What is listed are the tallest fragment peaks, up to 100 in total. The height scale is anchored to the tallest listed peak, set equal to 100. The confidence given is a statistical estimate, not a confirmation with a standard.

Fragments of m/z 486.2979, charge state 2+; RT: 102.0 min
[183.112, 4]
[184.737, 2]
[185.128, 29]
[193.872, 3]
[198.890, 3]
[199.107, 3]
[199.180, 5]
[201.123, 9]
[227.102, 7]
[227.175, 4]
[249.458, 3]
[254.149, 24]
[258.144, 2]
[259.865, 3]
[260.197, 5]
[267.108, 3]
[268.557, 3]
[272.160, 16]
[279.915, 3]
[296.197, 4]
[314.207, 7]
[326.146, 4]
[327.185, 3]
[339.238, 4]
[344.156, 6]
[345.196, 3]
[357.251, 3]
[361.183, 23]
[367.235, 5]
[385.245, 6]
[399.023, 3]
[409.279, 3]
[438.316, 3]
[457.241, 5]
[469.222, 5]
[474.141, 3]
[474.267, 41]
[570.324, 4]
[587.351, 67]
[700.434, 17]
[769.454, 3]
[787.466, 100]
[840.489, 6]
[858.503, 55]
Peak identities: 787.466 (y7) | 587.351 (y5) | 858.503 (y8) | 474.267 (y4) | 185.128 (b2) | 254.149 (b3-H2O) | 361.183 (y3) | 700.434 (y6) | 272.160 (b3) | 201.123 (int(SI)) | 314.207 (int(SIL)) | 385.245 (b4) | 344.156 (y3-NH3) | 840.489 (y8-H2O) | 457.241 (y4-NH3) | 367.235 (b4-H2O) | 199.180 (int(IL-CO)) | 296.197 (int(SIL-H2O)) | 183.112 (int(SI-H2O)) | 227.175 (int(IL)) | 570.324 (y5-NH3) | 769.454 (y7-H2O) | 357.251 (a4)
Proposed peptide: IASILIGER
Certainty: 99%
Other contenders: none found
Protein's organism: Chlorobaculum tepidum
Measured neutral mass: 970.581 Da
Order not fixed by the main ion series: G7-R9

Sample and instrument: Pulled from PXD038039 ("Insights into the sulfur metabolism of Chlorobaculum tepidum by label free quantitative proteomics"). The sample material stems from Chlorobaculum tepidum TLS. The sample: material: whole cell lysate; time: 40 hours post incubation. For digestion, trypsin was used. Method used for fragmentation: HCD.